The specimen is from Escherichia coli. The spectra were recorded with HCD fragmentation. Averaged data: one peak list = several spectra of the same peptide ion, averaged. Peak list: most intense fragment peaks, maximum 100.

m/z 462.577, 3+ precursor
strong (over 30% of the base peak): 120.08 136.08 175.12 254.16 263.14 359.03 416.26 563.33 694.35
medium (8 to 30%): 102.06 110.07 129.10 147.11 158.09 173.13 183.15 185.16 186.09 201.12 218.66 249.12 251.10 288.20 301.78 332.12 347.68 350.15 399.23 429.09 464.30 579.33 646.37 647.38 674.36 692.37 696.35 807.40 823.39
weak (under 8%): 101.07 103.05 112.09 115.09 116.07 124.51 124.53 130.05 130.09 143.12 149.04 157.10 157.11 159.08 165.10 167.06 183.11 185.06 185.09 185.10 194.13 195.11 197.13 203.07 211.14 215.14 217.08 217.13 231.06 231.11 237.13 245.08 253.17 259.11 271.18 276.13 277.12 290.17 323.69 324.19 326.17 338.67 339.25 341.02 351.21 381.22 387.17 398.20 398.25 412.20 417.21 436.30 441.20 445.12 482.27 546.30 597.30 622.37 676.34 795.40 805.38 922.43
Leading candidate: PRPIDDEFQLR
Probability: 0.99
Mods: none
Chemical formula: C61H96N18O19
Theoretical neutral mass: 1384.7099 Da
Matched intensity: 55%
Protein match: Bifunctional uridylyltransferase/uridylyl-removing enzyme (glnD, P27249)
Species: Escherichia coli
Order taken from the database: P1-R2
What each peak is: [(101.07, "imm(Q)"), (102.06, "imm(E)"), (112.09, "imm(R-NH3)"), (120.08, "imm(F)"), (157.11, "y(1)-H2O"), (158.09, "y(1)-NH3"), (175.12, "y(1)"), (183.15, "internal-PI-CO"), (203.07, "internal-DD-CO"), (211.14, "internal-PI"), (217.08, "internal-DE-CO"), (231.06, "internal-DD"), (237.13, "b(2)-NH3"), (245.08, "internal-DE"), (249.12, "internal-EF-CO"), (254.16, "b(2)"), (259.11, "internal-EF-H2O"), (271.18, "y(2)-NH3"), (276.13, "internal-FQ"), (277.12, "internal-EF"), (288.20, "y(2)"), (290.17, "b(5)++"), (326.17, "internal-PID"), (338.67, "b(6)-H2O++"), (347.68, "b(6)++"), (351.21, "b(3)"), (398.25, "y(3)-H2O"), (399.23, "y(3)-NH3"), (412.20, "b(7)++"), (416.26, "y(3)"), (436.30, "a(4)"), (441.20, "internal-PIDD"), (464.30, "b(4)"), (482.27, "internal-RPID"), (546.30, "y(4)-NH3"), (563.33, "y(4)"), (579.33, "b(5)"), (597.30, "b(10)-H2O++"), (674.36, "y(5)-H2O"), (676.34, "b(6)-H2O"), (692.37, "y(5)"), (694.35, "b(6)"), (795.40, "a(7)"), (805.38, "b(7)-H2O"), (807.40, "y(6)"), (823.39, "b(7)"), (922.43, "y(7)")]